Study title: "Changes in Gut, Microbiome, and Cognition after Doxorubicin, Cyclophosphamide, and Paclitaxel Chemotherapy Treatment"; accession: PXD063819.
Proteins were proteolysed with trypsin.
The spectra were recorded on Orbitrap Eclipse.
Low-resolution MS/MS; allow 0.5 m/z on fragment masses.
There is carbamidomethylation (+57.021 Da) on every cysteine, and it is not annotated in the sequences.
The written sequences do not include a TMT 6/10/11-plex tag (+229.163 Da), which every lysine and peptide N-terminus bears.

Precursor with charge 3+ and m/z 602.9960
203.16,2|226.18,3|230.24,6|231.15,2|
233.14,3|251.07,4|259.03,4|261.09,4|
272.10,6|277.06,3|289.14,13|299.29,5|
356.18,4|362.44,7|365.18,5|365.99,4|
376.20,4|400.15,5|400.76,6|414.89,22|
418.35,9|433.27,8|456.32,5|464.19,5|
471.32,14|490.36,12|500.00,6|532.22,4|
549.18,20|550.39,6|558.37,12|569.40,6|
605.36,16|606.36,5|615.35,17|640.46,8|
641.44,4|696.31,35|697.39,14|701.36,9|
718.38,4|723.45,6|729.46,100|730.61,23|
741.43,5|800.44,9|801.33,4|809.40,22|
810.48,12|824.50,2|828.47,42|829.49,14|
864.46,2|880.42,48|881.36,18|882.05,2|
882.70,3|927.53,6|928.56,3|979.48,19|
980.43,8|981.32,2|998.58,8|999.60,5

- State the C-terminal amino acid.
  Arginine (R).

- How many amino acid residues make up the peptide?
  Number of residues: 15.

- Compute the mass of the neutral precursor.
  1805.966 Da, obtained as 3 × (m/z − 1.00728).

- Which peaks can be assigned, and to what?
  y_2 289.14, y_3 418.35, y_4 549.18, y_5 696.31, y_6 809.40, y_7 880.42, y_8 979.48, y_8++ 490.36, b_3 471.32, b_4 558.37, b_5 615.35, b_6 729.46, b_7 828.47, b_7++ 414.89, b_8 927.53, b_9 998.58, y_2-NH3 272.10, y_4-NH3 532.22, a_6 701.36, y_5 isotope 697.39, b_6 isotope 730.61, b_7 isotope 829.49, y_7 isotope 881.36, b_8 isotope 928.56, y_8 isotope 980.43, b_9 isotope 999.60

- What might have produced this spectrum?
  GLASGNVVALFMENR (prob. 0.99)